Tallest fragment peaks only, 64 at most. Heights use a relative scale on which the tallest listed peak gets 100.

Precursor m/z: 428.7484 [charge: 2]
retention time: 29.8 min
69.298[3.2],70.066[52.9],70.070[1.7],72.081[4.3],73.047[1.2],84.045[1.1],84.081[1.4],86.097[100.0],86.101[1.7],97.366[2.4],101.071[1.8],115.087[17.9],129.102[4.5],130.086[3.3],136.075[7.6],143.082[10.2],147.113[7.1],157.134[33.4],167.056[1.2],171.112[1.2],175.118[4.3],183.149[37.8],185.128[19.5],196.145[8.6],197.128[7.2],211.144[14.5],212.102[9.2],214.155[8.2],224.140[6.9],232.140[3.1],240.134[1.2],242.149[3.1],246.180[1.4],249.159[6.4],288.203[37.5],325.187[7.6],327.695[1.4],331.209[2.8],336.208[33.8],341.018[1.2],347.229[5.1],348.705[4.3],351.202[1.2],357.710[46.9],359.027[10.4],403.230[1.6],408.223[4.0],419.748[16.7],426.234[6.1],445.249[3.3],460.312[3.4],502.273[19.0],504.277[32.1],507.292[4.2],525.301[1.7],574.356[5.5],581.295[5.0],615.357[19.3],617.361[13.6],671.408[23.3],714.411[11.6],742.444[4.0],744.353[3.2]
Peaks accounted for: 70.07 (imm. P) | 86.10 (imm. L/I) | 115.09 (a2) | 143.08 (b2) | 175.12 (y1) | 183.15 (internal PI-CO) | 211.14 (internal PI) | 240.13 (b3) | 288.20 (y2) | 348.71 (y6-H2O(2+)) | 357.71 (y6(2+)) | 403.23 (y3) | 504.28 (y4) | 617.36 (y5) | 714.41 (y6)
Rank 1: AAPITDLR (prob. 99%)
Elemental formula: C37H65N11O12
Monoisotopic mass: 855.4814 Da
Precursor mass error: +1.0 ppm
Intensity explained: 54%
Bond coverage: 6 of 7
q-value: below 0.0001
Protein match: Arginine biosynthesis bifunctional protein ArgJ (argJ, A1B590)
Species: Paracoccus denitrificans
Observed mass: 855.482 Da
Further peaks fit a co-eluting peptide: QLLGNVGR (2+), giving 232.14 (y2) | 242.15 (b2) | 331.21 (y3) | 445.25 (y4) | 502.27 (y5) | 615.36 (y6)

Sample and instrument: The analysed material came from Paracoccus denitrificans SD1. Sample details: material: cells. For digestion, trypsin was used. The measurements used Orbitrap Exploris 480 as the mass spectrometer and HCD for fragmentation.